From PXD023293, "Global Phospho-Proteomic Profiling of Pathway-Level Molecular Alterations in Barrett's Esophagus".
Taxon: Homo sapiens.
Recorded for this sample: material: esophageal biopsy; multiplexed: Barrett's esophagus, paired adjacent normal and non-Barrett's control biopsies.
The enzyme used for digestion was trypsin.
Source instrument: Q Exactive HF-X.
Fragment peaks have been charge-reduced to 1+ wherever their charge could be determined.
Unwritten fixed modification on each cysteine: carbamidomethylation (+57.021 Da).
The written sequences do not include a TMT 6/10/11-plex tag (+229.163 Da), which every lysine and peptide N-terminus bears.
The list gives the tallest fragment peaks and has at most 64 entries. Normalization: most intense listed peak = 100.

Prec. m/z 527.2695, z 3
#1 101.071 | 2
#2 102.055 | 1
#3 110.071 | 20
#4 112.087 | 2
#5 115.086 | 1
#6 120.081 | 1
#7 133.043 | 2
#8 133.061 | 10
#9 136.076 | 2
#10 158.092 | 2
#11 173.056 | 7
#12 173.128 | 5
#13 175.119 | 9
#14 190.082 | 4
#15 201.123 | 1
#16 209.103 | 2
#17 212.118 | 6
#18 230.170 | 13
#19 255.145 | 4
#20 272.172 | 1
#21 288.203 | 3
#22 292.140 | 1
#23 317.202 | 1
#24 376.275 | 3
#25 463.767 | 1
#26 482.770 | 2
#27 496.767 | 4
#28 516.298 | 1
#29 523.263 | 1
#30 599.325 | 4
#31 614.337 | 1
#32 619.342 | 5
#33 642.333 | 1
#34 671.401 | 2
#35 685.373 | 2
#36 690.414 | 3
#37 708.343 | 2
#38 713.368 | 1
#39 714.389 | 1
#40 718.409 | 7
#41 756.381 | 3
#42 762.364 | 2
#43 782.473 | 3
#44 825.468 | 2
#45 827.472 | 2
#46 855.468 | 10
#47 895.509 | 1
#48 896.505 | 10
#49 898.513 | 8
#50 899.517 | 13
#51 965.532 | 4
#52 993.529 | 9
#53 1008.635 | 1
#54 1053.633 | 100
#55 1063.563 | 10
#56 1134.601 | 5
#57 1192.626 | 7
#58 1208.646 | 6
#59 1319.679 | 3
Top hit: FGQGVHHAAGQAGN
Chance of being right: 99%
Mass error: +0.8 ppm
Explained intensity: 32%
Cleavages seen: 9 of 13
Taxon: Homo sapiens
Precursor neutral mass: 1578.787 Da
Termini: one end was not made by the enzyme
Stretches of unproven order: F1-G4, G10-Q11
What each peak is:
101.071	imm(Q)
110.071	imm(H)
120.081	imm(F)
133.061	y1
173.056	y2-17
190.082	y2
230.170	whole tag
496.767	b7^2+
619.342	b4
690.414	a5
718.409	b5
827.472	a6
855.468	b6
1063.563	b8
1134.601	b9
1319.679	b11